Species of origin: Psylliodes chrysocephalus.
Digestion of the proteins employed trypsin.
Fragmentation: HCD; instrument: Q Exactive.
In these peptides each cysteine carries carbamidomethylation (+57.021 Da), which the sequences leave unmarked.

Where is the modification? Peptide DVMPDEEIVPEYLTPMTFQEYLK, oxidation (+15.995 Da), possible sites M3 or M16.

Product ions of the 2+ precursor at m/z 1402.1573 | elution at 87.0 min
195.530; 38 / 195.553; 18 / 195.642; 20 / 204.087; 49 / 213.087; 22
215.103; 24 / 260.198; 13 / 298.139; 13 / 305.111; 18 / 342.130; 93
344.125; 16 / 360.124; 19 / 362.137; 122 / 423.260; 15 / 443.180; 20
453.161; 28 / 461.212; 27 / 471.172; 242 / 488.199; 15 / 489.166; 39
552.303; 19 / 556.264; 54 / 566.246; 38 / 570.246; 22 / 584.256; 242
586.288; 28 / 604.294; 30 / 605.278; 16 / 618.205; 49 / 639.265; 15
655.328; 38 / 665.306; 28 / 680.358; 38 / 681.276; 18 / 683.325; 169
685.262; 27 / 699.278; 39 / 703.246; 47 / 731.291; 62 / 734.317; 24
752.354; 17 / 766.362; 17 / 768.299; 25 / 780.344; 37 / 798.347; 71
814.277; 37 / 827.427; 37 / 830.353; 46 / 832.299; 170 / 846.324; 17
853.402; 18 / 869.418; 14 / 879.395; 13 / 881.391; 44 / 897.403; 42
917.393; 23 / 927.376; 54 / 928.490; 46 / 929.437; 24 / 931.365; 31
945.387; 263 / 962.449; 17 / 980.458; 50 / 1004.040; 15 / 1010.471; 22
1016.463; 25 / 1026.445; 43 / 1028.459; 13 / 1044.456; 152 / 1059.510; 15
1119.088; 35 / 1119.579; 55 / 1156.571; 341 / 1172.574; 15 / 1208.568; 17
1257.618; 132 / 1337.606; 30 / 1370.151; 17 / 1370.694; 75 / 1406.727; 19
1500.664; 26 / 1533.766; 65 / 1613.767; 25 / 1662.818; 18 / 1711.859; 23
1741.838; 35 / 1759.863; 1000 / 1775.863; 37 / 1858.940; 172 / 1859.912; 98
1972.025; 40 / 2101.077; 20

Modified at M3: DVM[Oxidation]PDEEIVPEYLTPMTFQEYLK. Fits M3, not M16: b8 at 945.387, y9 at 1156.571 and y14 at 1759.863.

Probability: 99%
Matched peaks: 1759.863 y14, 1156.571 y9, 945.387 b8, 584.256 int PDEEI, 471.172 int PDEE, 1858.940 y15, 832.299 b7, 683.325 int PDEEIV, 1044.456 b9, 1257.618 y10, 362.137 b3, 342.130 int PDE, 1370.694 y11, 1533.766 y12, 927.376 b8-H2O, 980.458 b9-CH4SO, 703.246 b6, 928.490 y7, 881.391 b8-CH4SO, 1026.445 b9-H2O, 1972.025 y16, 489.166 int M[Oxidation]PDE, 680.358 y5, 827.427 y6, 814.277 b7-H2O, 1741.838 y14-H2O, 604.294 int PEYLT, 685.262 b6-H2O, 1016.463 a9, 734.317 int PMTFQE, 215.103 b2, 917.393 a8, 213.087 int PD, 2101.077 y17, 552.303 y4, 360.124 int M[Oxidation]PD, 1662.818 y13, 344.125 b3-H2O, 605.278 int PMTFQ, 423.260 y3, 1059.510 y8, 639.265 b6-CH4SO, 260.198 y2, 298.139 b3-CH4SO